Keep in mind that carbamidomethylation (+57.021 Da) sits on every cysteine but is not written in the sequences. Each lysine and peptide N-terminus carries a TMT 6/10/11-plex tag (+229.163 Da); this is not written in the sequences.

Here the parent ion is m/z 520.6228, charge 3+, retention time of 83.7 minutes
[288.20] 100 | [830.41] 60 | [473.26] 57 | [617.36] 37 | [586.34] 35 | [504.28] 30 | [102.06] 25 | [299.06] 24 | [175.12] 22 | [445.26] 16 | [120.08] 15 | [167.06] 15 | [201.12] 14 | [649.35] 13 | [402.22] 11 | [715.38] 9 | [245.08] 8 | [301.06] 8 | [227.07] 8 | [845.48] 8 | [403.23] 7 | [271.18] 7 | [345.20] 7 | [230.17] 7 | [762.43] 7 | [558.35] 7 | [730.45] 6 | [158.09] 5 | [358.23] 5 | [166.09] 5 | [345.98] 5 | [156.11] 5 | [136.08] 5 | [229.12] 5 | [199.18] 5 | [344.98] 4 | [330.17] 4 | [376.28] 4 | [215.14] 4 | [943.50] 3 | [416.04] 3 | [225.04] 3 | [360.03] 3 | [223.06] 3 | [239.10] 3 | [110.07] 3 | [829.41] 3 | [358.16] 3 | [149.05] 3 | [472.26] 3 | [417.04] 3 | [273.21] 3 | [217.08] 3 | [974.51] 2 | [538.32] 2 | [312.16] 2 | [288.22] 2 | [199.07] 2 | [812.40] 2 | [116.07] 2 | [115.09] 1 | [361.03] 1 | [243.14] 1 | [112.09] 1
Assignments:
102.06: E immonium
112.09: R-NH3 immonium
158.09: y1-NH3
175.12: y1
199.07: internal TD-H2O
201.12: internal DI-CO
215.14: internal IT
217.08: internal TD
227.07: internal ED-H2O
229.12: internal DI
230.17: intact tag
243.14: internal IE
245.08: internal ED
271.18: y2-NH3
288.20: y2
312.16: internal ITD-H2O
330.17: internal ITD
345.20: b1
358.16: internal IED
402.22: b2
403.23: y3
445.26: a3
473.26: b3
504.28: y4
558.35: a4
586.34: b4
617.36: y5
715.38: b5
730.45: y6
812.40: b6-H2O
830.41: b6
845.48: y7
943.50: b7
974.51: y8
Best candidate: DGAIEDIITDLR (99%)
PTMs: only the fixed ones
Mass error: +3.9 ppm
Cleavages seen: 11 of 11
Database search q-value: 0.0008
Observed mass: 1558.847 Da
Order not fixed by the main ion series: none

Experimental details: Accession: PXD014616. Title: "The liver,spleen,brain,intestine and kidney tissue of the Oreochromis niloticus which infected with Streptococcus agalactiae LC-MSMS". Derived from Oreochromis niloticus niloticus. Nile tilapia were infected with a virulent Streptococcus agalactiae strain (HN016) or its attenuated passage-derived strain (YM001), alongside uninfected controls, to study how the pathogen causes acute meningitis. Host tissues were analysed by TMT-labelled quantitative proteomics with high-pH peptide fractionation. The sample: fraction: 5. Enzymatic digestion was performed using trypsin. Spectra were acquired by HCD fragmentation; the instrument was Q Exactive.